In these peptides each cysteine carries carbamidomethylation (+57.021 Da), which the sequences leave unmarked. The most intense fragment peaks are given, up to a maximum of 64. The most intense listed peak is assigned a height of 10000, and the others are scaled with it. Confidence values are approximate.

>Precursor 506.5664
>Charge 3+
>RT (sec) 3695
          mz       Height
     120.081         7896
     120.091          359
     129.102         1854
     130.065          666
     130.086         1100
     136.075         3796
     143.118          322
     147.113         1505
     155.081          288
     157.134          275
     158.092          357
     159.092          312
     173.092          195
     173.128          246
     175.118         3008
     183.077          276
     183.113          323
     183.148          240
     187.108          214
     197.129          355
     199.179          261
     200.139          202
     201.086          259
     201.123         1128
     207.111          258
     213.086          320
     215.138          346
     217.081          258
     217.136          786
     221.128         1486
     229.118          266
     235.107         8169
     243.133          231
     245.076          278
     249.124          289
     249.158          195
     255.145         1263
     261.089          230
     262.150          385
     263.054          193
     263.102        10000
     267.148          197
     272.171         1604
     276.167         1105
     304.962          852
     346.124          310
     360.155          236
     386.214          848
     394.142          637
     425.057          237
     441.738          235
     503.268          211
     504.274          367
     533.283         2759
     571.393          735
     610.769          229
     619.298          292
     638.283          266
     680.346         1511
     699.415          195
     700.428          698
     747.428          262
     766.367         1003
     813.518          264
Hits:
- ISETEDYFFNPR 99%
Modifications: none; Monoisotopic mass: 1516.6834 Da; Error: -4.0 ppm; Backbone bonds with an ion: 6 of 11; Protein: WD repeat-containing protein 62 (Wdr62, Q3U3T8); Precursor neutral mass: 1516.677 Da; Order taken from the database: I1-S2, E3-Y7
Fragment matches:
120.081  imm. F
136.075  imm. Y
158.092  y1-NH3
173.128  a2
175.118  y1
183.113  b2-H2O
201.123  b2
255.145  y2-NH3
272.171  y2
346.124  TED internal
386.214  y3
533.283  y4
680.346  y5

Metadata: Source organism: Mus musculus. Conditions of this sample: material: male germ cells; time: round spermatids; fraction: fraction 1. The digestion used trypsin. The spectra come from Q Exactive HF, and fragmentation was by HCD.